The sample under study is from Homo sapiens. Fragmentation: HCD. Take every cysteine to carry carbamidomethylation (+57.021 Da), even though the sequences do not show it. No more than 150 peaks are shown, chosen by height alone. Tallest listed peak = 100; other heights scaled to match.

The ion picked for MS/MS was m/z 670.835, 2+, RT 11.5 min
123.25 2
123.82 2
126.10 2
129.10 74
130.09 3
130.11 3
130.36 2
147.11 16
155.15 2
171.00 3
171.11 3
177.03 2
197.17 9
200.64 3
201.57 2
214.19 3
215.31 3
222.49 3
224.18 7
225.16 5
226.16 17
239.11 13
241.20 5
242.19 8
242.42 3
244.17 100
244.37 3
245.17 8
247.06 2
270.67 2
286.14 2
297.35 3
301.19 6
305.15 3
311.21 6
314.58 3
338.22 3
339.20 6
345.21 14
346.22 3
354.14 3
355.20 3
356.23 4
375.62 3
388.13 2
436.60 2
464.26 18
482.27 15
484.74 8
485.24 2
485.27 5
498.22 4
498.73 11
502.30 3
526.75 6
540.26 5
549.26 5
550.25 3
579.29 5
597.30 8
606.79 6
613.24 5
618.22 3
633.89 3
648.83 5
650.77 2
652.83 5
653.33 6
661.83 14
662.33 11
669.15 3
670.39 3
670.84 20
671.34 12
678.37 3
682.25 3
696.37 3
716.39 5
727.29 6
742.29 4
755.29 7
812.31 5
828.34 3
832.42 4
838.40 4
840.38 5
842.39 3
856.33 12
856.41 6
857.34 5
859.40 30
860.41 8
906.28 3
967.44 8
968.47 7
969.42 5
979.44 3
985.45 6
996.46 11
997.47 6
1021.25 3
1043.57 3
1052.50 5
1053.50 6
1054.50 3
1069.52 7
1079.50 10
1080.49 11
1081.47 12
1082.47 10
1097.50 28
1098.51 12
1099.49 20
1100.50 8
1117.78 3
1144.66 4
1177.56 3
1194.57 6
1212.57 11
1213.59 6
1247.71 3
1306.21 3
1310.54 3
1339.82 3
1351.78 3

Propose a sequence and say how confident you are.
#1 KLNECVDHTPK (99%)

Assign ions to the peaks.
129.10 = y1-H2O | 130.09 = y1-NH3 | 130.11 = y1-H2O 13C | 147.11 = y1 | 214.19 = a2 | 224.18 = b2-H2O | 225.16 = b2-NH3 | 226.16 = y2-H2O | 239.11 = int HT | 242.19 = b2 | 244.17 = y2 | 245.17 = y2 13C | 338.22 = b3-H2O | 339.20 = b3-NH3 | 345.21 = y3 | 346.22 = y3 13C | 354.14 = int DHT | 356.23 = b3 | 464.26 = y4-H2O | 482.27 = y4 | 485.27 = b4 | 498.73 = b8^2 | 540.26 = b9-H2O^2 | 549.26 = b9^2 | 550.25 = y9^2 | 579.29 = y5-H2O | 597.30 = y5 | 606.79 = y10^2 | 661.83 = precursor-H2O^2 | 662.33 = precursor-H2O^2 13C | 670.84 = precursor^2 | 671.34 = precursor^2 13C | 678.37 = y6-H2O | 696.37 = y6 | 838.40 = y7-H2O | 842.39 = b7-NH3 | 856.41 = y7 | 859.40 = b7 | 860.41 = b7 13C | 967.44 = y8-H2O | 979.44 = b8-NH3 | 985.45 = y8 | 996.46 = b8 | 1079.50 = b9-H2O | 1080.49 = b9-NH3 | 1081.47 = y9-H2O | 1082.47 = y9-H2O 13C | 1097.50 = b9 | 1098.51 = b9 13C | 1099.49 = y9 | 1194.57 = b10 | 1212.57 = y10